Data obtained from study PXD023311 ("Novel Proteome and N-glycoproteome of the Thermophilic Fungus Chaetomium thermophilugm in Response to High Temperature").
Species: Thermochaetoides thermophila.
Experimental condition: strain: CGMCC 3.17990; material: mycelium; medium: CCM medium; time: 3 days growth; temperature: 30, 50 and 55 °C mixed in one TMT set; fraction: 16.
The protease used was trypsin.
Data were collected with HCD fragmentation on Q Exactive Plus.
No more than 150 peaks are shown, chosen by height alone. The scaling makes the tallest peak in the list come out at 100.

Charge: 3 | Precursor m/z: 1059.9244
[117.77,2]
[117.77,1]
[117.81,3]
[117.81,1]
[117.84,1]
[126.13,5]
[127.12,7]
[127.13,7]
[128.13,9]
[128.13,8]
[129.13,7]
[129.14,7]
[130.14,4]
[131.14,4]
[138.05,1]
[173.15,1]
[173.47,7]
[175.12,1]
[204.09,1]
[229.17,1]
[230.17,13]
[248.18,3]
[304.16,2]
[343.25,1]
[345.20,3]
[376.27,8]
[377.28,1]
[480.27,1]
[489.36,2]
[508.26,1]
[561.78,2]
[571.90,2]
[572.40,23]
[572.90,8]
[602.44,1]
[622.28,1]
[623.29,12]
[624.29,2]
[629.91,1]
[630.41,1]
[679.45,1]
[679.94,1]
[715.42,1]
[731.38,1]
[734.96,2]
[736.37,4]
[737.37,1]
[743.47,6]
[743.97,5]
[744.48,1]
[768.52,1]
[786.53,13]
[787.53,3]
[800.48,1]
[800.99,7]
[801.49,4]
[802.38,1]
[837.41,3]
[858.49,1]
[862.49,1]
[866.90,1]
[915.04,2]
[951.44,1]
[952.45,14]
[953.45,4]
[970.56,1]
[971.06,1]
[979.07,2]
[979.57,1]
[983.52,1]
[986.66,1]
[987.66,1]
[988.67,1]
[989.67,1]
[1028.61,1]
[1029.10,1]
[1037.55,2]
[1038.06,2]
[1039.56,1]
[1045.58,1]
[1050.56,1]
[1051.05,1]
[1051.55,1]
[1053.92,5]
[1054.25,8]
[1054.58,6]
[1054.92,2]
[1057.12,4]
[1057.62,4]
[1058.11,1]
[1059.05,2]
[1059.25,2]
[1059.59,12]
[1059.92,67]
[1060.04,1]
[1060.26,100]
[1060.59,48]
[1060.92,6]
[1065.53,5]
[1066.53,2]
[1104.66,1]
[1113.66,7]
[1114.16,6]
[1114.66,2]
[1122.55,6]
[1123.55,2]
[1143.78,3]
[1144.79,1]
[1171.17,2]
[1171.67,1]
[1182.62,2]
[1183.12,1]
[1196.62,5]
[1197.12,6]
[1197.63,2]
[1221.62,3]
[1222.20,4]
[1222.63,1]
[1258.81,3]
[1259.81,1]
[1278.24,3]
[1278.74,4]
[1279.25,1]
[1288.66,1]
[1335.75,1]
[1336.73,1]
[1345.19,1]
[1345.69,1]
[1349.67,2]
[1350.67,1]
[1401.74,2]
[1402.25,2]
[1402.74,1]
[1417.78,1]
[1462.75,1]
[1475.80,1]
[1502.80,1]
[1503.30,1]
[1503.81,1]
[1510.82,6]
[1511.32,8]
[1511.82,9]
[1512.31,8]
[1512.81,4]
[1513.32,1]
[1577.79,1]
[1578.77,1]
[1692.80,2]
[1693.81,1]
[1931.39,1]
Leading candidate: (+229.16)-DYDLTDLGVQLDDQVDK(+229.16)PSLIK(+229.16), 99%
PTMs: a TMT 6/10/11-plex tag on the N-terminus, a TMT 6/10/11-plex tag on K17 and a TMT 6/10/11-plex tag on K22 | Molecular formula: C133[13C]12H236N29[15N]3O46 | Error: +2.8 ppm | Explained intensity: 82% | Bonds covered: 20 of 21 | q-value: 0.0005 | Species: Chaetomium thermophilum | Measured neutral mass: 3176.751 Da | Order not fixed by the main ion series: P18-S19
What each peak is: precursor+++ isotope = 1060.26; precursor+++ = 1059.92; precursor+++ 2nd isotope = 1060.59; y6++ = 572.40; b6 = 952.45; y5 = 786.53; whole tag = 230.17; b3 = 623.29; reporter = 128.13; y6++ isotope = 572.90; reporter = 128.13; y1 = 376.27; precursor-H2O+++ isotope = 1054.25; reporter = 129.13; reporter = 127.12; y16++ = 1113.66; reporter = 127.13; reporter = 129.14; y10++ = 800.99; y16++ isotope = 1114.16; y9++ = 743.47; b8 = 1122.55; precursor-H2O+++ 2nd isotope = 1054.58; b17++ isotope = 1197.12; precursor+++ 3rd isotope = 1060.92; b7 = 1065.53; reporter = 126.13; b17++ = 1196.62; precursor-H2O+++ = 1053.92; y9++ isotope = 743.97; reporter = 131.14; b6 isotope = 953.45; y15++ = 1057.12; y15++ isotope = 1057.62; y19++ isotope = 1278.74; y10++ isotope = 801.49; reporter = 130.14; b4 = 736.37; b1 = 345.20; y5 isotope = 787.53; y19++ = 1278.24; b9 = 1221.62; y6 = 1143.78; y7 = 1258.81; b5 = 837.41; b21++ isotope = 1402.25; y13++ = 979.07; y2 = 489.36; b21++ = 1401.74; b3 isotope = 624.29; b17++ 2nd isotope = 1197.63; precursor-H2O+++ 3rd isotope = 1054.92; y9-NH3++ = 734.96; y17++ = 1171.17; b10 = 1349.67; b8 isotope = 1123.55; y12++ = 915.04; b7 isotope = 1066.53; y16++ 2nd isotope = 1114.66; b13 = 1692.80; b4 isotope = 737.37; b9 isotope = 1222.63; y19++ 2nd isotope = 1279.25; b21++ 2nd isotope = 1402.74; y13-NH3++ = 970.56; b2 = 508.26; y15++ 2nd isotope = 1058.11; y7++ = 629.91; y14++ = 1028.61; b20++ isotope = 1345.69; b12 = 1577.79; b13 isotope = 1693.81; y6 isotope = 1144.79; y13++ isotope = 979.57; y14++ isotope = 1029.10; b10 isotope = 1350.67; y3 = 602.44; y7 isotope = 1259.81; b20++ = 1345.19; b19++ = 1288.66; y11++ = 858.49; y13-NH3++ isotope = 971.06; y8++ = 679.45; y7++ isotope = 630.41; y9++ 2nd isotope = 744.48; b11 = 1462.75; y8++ isotope = 679.94; y20++ = 1335.75; y1 isotope = 377.28; y5-H2O = 768.52; y16-H2O++ = 1104.66; y17++ isotope = 1171.67; a2 = 480.27